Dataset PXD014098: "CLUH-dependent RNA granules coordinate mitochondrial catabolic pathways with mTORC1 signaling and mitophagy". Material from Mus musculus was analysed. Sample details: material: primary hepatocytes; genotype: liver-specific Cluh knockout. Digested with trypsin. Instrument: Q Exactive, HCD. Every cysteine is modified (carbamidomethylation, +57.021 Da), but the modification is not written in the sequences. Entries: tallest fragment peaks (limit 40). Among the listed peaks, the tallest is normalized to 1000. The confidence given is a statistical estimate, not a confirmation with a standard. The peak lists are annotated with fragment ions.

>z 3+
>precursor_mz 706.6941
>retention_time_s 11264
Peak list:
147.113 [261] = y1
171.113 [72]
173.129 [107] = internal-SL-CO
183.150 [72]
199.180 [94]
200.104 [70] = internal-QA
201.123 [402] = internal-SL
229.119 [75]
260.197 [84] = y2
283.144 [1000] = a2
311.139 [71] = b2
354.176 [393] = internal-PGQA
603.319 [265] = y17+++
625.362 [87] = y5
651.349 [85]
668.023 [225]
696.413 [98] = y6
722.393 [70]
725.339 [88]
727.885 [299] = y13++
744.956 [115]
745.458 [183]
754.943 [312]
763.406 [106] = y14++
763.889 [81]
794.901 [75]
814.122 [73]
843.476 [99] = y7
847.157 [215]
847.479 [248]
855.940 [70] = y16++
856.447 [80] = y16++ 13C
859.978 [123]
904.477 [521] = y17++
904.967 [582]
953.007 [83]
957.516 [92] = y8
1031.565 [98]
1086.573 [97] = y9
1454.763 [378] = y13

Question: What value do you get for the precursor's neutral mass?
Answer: That works out to 2117.060 Da: (m/z − 1.00728) × 3.

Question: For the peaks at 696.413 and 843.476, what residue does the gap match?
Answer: The distance between the peaks is 147.063, which fits the residue mass of phenylalanine (F), 147.068.

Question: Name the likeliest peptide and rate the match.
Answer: FYPGQAPSLAENFAEHVLK (high)